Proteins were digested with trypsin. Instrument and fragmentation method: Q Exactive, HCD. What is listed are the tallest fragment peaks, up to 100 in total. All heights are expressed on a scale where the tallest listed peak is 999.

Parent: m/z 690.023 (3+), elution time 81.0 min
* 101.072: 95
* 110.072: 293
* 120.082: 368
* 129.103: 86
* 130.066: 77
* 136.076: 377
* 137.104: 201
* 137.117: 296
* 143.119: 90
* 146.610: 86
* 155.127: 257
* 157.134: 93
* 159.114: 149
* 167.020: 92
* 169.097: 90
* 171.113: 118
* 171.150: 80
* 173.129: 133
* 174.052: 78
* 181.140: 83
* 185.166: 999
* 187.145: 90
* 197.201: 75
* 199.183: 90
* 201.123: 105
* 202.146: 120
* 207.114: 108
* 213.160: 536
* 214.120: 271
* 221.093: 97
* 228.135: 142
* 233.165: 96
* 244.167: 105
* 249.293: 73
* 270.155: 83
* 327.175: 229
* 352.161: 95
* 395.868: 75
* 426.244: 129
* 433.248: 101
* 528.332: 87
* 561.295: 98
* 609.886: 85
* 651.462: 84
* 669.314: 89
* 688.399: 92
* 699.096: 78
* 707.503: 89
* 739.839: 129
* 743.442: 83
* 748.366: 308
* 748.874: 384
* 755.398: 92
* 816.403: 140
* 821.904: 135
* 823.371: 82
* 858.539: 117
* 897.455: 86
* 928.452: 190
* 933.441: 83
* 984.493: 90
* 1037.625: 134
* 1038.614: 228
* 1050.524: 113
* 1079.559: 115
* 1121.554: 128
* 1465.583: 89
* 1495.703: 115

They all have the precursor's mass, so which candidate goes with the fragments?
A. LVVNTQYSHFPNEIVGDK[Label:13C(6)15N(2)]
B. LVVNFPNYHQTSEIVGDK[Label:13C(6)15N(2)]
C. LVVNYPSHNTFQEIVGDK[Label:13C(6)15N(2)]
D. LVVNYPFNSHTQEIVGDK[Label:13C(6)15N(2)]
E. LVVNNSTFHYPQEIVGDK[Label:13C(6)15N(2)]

B, sequence LVVNFPNYHQTSEIVGDK[Label:13C(6)15N(2)]. Series b and y, matched ions: 7 for A, 13 for B, 7 for C, 9 for D and 7 for E.

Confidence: strong, 90%
Assigned peaks:
m/z 155.127: y1
m/z 270.155: y2
m/z 327.175: y3
m/z 426.244: y4
m/z 755.398: y7
m/z 984.493: y9
m/z 1121.554: y10
m/z 561.295: y10²⁺
m/z 1495.703: y13
m/z 748.366: y13²⁺
m/z 928.452: y16²⁺
m/z 213.160: b2
m/z 821.904: b14²⁺
m/z 137.117: y1-H2O
m/z 739.839: y13-NH3²⁺
m/z 185.166: a2
m/z 214.120: int(VN)
m/z 101.072: imm(Q)
m/z 110.072: imm(H)
m/z 120.082: imm(F)
m/z 136.076: imm(Y)
m/z 748.874: y13²⁺ isotope